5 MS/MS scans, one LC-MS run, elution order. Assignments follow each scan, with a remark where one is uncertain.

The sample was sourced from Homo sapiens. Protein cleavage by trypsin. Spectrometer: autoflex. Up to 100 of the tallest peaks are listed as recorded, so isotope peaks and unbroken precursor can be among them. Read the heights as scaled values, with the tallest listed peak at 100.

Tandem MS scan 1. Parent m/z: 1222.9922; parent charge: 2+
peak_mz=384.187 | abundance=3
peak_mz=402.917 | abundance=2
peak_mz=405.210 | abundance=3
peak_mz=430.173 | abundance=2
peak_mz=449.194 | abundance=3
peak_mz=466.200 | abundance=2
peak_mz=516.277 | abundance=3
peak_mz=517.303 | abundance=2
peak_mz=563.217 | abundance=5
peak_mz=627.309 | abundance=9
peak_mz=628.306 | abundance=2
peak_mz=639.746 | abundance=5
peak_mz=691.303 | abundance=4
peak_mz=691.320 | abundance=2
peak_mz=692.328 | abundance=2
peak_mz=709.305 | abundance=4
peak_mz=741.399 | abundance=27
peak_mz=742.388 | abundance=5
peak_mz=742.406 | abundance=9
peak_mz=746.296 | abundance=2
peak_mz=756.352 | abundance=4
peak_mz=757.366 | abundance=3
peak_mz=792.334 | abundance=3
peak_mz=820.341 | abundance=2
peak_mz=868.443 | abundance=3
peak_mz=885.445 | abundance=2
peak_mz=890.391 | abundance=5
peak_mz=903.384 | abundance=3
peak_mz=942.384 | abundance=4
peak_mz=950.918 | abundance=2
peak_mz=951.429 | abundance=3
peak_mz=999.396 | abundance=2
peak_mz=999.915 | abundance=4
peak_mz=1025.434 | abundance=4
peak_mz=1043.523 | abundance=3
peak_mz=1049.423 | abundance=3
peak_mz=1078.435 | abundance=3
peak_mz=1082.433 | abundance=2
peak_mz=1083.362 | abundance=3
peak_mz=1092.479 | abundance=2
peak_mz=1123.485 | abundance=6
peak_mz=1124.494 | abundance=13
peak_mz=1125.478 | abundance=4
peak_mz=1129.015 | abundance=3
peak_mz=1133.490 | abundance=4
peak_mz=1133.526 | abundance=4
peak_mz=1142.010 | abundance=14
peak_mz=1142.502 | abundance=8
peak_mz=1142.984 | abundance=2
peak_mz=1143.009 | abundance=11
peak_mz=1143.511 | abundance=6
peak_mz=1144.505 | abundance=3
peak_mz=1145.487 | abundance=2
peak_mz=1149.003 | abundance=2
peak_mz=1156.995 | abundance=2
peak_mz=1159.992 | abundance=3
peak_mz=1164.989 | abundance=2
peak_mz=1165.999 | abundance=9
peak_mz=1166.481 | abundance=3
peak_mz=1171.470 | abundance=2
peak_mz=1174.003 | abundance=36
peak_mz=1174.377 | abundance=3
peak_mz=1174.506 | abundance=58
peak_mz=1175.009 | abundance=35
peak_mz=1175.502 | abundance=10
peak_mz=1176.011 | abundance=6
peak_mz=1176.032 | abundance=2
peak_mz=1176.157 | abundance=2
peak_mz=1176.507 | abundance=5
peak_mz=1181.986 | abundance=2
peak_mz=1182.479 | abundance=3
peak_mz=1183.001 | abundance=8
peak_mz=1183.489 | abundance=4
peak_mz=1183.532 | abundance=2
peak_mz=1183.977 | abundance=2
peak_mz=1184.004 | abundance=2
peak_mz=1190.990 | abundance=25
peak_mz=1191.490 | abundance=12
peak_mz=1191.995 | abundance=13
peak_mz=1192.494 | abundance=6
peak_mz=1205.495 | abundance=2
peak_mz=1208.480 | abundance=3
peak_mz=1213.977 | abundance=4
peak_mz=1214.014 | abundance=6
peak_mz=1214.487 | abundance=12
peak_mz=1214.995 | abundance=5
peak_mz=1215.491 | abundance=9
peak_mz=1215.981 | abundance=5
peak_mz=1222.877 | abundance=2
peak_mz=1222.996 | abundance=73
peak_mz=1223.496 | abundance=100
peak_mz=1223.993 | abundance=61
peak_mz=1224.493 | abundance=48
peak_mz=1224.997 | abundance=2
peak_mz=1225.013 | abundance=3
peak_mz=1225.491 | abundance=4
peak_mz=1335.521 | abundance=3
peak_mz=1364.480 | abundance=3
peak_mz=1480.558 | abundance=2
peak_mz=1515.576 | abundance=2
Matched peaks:
y4 516.277
y6 +PQ 741.399
y10 1123.485
y17^2+ 999.396
b5 563.217
b6 +K 691.303
b7 +E 820.341
b9 +EE 1078.435
b13 1480.558
y5-NH3 627.309
y7-H2O 890.391
y9-NH3 1049.423
y20-H3PO4^2+ 1145.487
b4-CH4SO 384.187
b4-H2O 430.173
b7-CH4SO 756.352
parent-H3PO4^2+ 1174.003
parent-CH4SO^2+ 1190.990
parent-H2O^2+ 1213.977
parent-NH3^2+ 1214.487
parent^2+ 1222.996
y6 M+1 742.406
parent-H3PO4^2+ M+1 1174.506
parent-H3PO4^2+ M+2 1175.009
parent-H3PO4^2+ M+3 1175.502
parent-CH4SO^2+ M+1 1191.490
parent-CH4SO^2+ M+2 1191.995
parent-CH4SO^2+ M+3 1192.494
parent-NH3^2+ M+1 1214.995
parent-NH3^2+ M+2 1215.491
parent^2+ M+1 1223.496
parent^2+ M+2 1223.993
parent^2+ M+3 1224.493
Rank 1: GM(ox)KDDKEEEEDGTGS(ph)PQLNNR, probability 90% / GM(ox)KDDKEEEEDGT(ph)GSPQLNNR, probability 10%
Modified residues: oxidation on M2 and phosphorylation on S15
Chemical formula: C92H150N29O45PS
Matched intensity: 71%
Bond coverage: 9 of 20
Protein: Beta-arrestin-1 (ARRB1, P49407)
Organism: Homo sapiens
Order not shown by the fragments: G1-D4, E10-D11, G12-T13, G14-S15, P16-Q17, L18-R21

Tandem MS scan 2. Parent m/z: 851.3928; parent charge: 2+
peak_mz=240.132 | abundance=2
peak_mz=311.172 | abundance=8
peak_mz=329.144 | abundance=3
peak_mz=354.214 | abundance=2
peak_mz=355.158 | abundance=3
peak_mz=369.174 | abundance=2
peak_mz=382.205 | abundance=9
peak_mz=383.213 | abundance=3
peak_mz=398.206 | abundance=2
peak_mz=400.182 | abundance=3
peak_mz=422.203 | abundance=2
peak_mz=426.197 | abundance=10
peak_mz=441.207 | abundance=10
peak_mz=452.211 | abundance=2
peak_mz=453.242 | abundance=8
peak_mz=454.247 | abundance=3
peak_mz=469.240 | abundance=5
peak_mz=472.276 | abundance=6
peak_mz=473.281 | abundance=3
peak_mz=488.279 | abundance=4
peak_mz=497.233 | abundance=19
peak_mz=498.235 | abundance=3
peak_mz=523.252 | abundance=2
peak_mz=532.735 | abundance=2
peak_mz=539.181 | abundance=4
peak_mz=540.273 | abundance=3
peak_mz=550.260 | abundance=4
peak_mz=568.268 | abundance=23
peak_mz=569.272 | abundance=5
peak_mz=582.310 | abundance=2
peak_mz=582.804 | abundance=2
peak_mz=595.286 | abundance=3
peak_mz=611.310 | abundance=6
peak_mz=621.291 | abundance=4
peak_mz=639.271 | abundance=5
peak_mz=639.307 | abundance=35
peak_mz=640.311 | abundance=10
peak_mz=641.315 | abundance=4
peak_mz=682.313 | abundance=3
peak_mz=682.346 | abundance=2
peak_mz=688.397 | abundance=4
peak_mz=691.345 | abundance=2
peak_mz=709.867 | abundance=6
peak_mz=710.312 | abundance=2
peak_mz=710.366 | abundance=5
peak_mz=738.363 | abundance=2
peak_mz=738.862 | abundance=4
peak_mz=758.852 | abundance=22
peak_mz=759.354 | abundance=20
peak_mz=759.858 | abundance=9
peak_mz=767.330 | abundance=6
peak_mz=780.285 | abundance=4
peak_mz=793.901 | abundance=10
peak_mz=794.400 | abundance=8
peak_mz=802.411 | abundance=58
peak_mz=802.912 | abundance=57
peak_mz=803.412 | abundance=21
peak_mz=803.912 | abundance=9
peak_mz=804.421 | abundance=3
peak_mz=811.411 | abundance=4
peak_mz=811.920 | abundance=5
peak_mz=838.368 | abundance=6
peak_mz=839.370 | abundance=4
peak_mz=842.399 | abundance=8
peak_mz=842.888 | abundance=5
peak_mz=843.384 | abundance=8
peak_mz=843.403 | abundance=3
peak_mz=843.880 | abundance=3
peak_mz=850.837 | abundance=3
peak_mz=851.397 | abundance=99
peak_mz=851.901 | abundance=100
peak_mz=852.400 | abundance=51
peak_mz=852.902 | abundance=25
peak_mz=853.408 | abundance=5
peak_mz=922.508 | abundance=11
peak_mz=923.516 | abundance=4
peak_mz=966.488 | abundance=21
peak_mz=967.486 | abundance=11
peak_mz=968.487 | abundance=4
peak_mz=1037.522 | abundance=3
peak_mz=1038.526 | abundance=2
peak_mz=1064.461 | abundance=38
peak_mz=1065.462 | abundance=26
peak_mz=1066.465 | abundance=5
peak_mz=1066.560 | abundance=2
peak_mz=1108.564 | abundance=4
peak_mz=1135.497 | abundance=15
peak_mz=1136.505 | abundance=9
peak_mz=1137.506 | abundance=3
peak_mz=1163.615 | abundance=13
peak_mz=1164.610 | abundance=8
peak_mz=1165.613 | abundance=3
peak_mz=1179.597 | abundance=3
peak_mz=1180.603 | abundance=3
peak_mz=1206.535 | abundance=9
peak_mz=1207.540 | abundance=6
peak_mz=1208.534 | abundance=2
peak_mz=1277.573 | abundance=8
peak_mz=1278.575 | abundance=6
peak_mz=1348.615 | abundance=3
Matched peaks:
y4 488.279
y6 +SL 688.397
y8 +PH 922.508
y10 +GS 1066.560
y11 +P 1163.615
y11^2+ 582.310
b4 539.181
b7 +PGS 780.285
y8-NH3^2+ 453.242
y14-H3PO4^2+ 738.363
b4-H3PO4 441.207
b6-H3PO4 595.286
b7-H3PO4 682.313
parent-H3PO4^2+ 802.411
parent-H2O^2+ 842.399
parent-NH3^2+ 842.888
parent^2+ 851.397
y14-H3PO4^2+ M+1 738.862
parent-H3PO4^2+ M+1 802.912
parent-H3PO4^2+ M+2 803.412
parent-H3PO4^2+ M+3 803.912
parent-NH3^2+ M+1 843.384
parent-NH3^2+ M+2 843.880
parent^2+ M+1 851.901
parent^2+ M+2 852.400
parent^2+ M+3 852.902
y8 M+1 923.516
y11 M+1 1164.610
y11 M+2 1165.613
Rank 1: KNS(ph)EPGSPHSLEALR, probability 99%
Modified residues: phosphorylation on S3
Chemical formula: C68H113N22O27P
Matched intensity: 51%
Bond coverage: 5 of 14
Protein: Isoform 2 of Long-chain-fatty-acid--CoA ligase 5 (ACSL5, Q9ULC5-3)
Organism: Homo sapiens
Order not shown by the fragments: K1-E4, G6-S7, P8-H9, S10-L11, E12-R15

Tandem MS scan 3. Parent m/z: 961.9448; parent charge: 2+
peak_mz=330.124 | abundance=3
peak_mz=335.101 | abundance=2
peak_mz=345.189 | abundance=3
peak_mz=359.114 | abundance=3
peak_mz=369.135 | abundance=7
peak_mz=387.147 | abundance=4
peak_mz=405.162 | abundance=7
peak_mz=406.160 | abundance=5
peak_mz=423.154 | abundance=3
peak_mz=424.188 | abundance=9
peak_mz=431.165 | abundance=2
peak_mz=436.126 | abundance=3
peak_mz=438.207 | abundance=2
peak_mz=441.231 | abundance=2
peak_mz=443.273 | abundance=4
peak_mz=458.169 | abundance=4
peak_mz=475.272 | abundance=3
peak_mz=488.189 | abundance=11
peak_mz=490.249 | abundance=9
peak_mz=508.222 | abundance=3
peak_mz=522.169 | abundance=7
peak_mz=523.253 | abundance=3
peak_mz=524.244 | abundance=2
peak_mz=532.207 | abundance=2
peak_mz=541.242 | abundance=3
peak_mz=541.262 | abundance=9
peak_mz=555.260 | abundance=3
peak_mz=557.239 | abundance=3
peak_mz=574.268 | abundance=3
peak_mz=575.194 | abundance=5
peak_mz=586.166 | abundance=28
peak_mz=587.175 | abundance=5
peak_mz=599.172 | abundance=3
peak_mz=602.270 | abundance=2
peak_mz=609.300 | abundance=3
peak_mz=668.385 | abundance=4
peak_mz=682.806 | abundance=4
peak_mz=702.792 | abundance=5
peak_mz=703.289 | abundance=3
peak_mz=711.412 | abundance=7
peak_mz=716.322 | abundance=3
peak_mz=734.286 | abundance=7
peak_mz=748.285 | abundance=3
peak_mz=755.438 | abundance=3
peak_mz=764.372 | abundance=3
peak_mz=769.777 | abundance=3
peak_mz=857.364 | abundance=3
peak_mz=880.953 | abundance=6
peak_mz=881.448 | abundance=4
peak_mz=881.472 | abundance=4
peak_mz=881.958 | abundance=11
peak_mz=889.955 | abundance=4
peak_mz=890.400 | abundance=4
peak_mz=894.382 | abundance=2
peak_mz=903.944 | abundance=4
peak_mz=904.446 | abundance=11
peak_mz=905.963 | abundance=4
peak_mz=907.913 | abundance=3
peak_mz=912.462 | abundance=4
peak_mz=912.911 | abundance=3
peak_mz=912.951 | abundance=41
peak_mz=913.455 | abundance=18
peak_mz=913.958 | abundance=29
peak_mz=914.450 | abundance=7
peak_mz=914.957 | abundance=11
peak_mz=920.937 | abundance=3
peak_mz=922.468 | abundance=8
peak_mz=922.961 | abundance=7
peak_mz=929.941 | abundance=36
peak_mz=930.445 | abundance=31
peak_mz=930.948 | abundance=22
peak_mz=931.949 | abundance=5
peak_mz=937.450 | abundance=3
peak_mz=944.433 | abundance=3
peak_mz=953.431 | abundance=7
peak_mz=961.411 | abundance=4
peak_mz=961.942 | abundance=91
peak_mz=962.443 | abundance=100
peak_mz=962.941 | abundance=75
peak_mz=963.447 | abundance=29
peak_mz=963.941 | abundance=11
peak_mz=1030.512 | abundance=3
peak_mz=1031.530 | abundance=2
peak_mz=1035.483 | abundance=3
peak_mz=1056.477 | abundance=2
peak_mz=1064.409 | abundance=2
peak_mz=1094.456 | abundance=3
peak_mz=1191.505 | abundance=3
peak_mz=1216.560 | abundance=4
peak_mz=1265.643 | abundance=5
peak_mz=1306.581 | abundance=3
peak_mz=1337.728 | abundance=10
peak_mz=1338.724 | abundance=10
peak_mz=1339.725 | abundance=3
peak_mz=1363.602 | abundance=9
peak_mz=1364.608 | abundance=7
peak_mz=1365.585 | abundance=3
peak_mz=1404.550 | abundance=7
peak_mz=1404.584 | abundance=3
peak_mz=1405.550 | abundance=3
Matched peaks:
y7 711.412
y13 1337.728
b4 586.166
b4-H3PO4 488.189
b4-CH4SO 522.169
b9-NH3 1064.409
parent-H3PO4^2+ 912.951
parent-CH4SO^2+ 929.941
parent-NH3^2+ 953.431
parent^2+ 961.942
parent-H3PO4^2+ M+1 913.455
parent-H3PO4^2+ M+2 913.958
parent-CH4SO^2+ M+1 930.445
parent-CH4SO^2+ M+2 930.948
parent^2+ M+1 962.443
parent^2+ M+2 962.941
parent^2+ M+3 963.447
y13 M+1 1338.724
y13 M+2 1339.725
Rank 1: RM(ox)S(ph)DPPLSTMPTAPGLR, probability 60%

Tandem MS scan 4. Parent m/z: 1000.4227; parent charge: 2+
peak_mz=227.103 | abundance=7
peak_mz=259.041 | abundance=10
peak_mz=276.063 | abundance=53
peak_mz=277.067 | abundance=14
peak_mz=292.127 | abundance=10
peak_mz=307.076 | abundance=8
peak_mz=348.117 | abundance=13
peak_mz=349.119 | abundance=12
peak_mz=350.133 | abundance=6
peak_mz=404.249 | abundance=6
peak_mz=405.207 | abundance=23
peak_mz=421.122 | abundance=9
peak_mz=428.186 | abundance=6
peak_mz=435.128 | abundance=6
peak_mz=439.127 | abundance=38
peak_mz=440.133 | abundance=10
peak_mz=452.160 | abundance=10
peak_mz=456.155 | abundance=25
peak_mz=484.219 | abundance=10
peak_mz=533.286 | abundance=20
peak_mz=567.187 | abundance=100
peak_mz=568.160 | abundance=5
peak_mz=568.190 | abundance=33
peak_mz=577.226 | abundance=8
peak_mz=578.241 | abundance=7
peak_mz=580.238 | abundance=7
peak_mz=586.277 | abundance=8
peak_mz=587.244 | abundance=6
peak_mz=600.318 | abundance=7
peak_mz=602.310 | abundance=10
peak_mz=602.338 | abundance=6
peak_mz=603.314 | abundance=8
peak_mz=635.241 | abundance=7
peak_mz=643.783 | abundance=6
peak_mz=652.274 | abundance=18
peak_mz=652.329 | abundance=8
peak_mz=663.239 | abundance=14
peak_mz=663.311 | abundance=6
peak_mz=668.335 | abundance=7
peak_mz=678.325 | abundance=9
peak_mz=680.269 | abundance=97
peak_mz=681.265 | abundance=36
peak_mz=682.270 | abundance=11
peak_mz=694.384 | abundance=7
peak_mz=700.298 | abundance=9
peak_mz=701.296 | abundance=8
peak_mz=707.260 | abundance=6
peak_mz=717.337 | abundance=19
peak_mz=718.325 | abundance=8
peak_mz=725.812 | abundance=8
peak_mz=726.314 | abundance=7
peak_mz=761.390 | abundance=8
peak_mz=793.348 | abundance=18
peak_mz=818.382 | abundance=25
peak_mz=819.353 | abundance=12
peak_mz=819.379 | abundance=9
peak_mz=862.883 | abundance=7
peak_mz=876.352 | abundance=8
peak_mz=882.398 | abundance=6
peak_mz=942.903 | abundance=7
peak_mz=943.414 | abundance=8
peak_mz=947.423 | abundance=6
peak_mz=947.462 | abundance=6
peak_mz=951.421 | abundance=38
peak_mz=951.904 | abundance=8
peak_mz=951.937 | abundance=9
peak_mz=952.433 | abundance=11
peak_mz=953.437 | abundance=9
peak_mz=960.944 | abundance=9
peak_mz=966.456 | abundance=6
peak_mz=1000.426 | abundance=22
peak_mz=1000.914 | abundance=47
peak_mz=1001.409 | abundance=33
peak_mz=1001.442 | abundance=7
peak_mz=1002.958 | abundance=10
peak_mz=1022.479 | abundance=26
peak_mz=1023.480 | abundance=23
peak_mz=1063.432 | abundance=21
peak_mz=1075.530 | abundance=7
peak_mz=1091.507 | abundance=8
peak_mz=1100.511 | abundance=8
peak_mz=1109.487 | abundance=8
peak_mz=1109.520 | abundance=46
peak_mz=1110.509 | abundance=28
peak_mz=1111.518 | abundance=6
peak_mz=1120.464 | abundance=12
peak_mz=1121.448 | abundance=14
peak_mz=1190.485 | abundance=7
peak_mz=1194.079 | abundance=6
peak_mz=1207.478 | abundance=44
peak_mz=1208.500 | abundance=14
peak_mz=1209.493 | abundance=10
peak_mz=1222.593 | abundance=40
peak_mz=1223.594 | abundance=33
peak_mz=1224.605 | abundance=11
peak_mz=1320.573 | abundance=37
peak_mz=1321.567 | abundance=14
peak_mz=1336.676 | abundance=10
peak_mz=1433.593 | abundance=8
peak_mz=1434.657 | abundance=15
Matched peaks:
y3 +EKK 404.249
y4 +E 533.286
y5 +S(ph) 700.298
y8 +FTD 1063.432
y9 +G 1120.464
y10 +S 1207.478
y11 +I 1320.573
y12^2+ +I 717.337
y14^2+ +YQ 862.883
y15^2+ +C(cam) 942.903
b2 +DC(cam) 276.063
b3 +Y 439.127
b4 +Q 567.187
b5 +I 680.269
b6 +I 793.348
y5-H3PO4 602.310
y7-H3PO4 818.382
y9-H3PO4 1022.479
y10-H3PO4 1109.520
y11-H3PO4 1222.593
y11-NH3^2+ 652.274
y12-H3PO4^2+ 668.335
b3-H2O 421.122
b5-NH3 663.239
parent-H3PO4^2+ 951.421
int(YQ) 292.127
int(C(cam)YQ) 452.160
b2 M+1 277.067
b3 M+1 440.133
b4 M+1 568.190
y5 M+1 701.296
y7-H3PO4 M+1 819.379
y9-H3PO4 M+1 1023.480
y11-H3PO4 M+1 1223.594
y11-H3PO4 M+2 1224.605
y11 M+1 1321.567
Rank 1: DC(cam)YQIISGFTDS(ph)EEKK, probability 98%
Modified residues: carbamidomethylation on C2 and phosphorylation on S12
Chemical formula: C82H127N20O34PS
Matched intensity: 57%
Bond coverage: 11 of 15
Protein: FYVE, RhoGEF and PH domain-containing protein 4 (FGD4, Q96M96)
Organism: Homo sapiens
Order not shown by the fragments: F9-D11, E14-K16

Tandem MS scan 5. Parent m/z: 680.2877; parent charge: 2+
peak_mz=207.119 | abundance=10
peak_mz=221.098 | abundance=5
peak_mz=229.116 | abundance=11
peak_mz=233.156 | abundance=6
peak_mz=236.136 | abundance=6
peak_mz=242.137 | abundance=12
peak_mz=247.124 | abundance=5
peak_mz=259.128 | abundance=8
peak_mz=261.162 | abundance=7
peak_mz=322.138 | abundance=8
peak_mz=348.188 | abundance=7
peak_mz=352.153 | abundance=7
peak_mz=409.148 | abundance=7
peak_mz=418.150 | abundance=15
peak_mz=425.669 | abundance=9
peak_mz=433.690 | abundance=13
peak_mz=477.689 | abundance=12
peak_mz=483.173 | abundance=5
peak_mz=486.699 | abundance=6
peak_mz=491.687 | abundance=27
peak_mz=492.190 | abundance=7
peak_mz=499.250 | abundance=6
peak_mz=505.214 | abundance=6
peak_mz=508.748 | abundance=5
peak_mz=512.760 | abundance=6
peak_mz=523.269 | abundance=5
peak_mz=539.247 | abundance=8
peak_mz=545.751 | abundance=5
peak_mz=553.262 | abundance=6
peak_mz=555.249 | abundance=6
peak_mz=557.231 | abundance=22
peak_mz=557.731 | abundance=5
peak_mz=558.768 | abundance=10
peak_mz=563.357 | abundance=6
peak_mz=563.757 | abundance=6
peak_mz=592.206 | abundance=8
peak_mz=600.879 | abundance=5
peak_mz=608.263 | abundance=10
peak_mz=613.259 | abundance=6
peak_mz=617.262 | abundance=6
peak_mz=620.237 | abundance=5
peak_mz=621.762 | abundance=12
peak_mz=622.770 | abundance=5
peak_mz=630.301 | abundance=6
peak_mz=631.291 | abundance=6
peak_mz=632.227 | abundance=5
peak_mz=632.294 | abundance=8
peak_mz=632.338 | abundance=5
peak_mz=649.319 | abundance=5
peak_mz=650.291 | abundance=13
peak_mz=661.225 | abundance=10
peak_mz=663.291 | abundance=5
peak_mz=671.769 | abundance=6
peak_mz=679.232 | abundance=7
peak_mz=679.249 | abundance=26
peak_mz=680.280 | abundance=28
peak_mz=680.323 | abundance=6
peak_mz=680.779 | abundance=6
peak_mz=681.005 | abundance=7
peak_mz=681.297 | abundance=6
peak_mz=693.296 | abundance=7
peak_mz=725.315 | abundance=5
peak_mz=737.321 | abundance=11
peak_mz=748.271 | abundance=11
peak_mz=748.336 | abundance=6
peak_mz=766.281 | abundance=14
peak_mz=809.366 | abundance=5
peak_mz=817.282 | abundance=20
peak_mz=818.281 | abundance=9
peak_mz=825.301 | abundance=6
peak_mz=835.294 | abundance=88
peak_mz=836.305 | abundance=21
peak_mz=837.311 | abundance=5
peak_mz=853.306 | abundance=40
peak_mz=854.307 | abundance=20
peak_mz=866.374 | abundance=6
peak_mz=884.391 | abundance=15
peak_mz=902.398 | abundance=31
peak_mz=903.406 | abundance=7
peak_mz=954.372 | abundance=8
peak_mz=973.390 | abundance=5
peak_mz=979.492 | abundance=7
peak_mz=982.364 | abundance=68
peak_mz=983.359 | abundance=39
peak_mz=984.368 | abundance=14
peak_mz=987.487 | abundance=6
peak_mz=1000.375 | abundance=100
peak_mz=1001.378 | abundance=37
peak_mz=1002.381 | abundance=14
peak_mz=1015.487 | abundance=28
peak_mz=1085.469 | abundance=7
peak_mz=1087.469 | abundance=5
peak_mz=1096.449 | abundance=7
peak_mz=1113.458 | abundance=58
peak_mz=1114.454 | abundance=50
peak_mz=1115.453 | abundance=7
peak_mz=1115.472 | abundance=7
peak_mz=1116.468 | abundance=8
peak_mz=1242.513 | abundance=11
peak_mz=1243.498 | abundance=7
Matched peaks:
y2 +EV 247.124
b5 592.206
b7 +SS 766.281
b8 +S 853.306
b9 +F 1000.375
b10 +L 1113.458
b10^2+ 557.231
b11 +E 1242.513
b11^2+ 621.762
y2-H2O 229.116
b6-H2O 661.225
b7-H2O 748.271
b8-H2O 835.294
b8-H2O^2+ 418.150
b9-H3PO4 902.398
b9-H2O 982.364
b9-H2O^2+ 491.687
b10-H3PO4 1015.487
a10 1085.469
parent-NH3^2+ 671.769
int(FL) 261.162
int(SSF) 322.138
b9-H2O^2+ M+1 492.190
b10^2+ M+1 557.731
b8-H2O M+1 836.305
b8-H2O M+2 837.311
b8 M+1 854.307
b9-H3PO4 M+1 903.406
b9-H2O M+1 983.359
b9-H2O M+2 984.368
b9 M+1 1001.378
b9 M+2 1002.381
b10 M+1 1114.454
b10 M+2 1115.453
Rank 1: HVS(ph)STSSSFLEV, probability 40% / HVSS(ph)TSSSFLEV, probability 35% / HVSST(ph)SSSFLEV, probability 10%
Protein: Calcium-transporting ATPase type 2C member 1 (ATP2C1, P98194)
Organism: Homo sapiens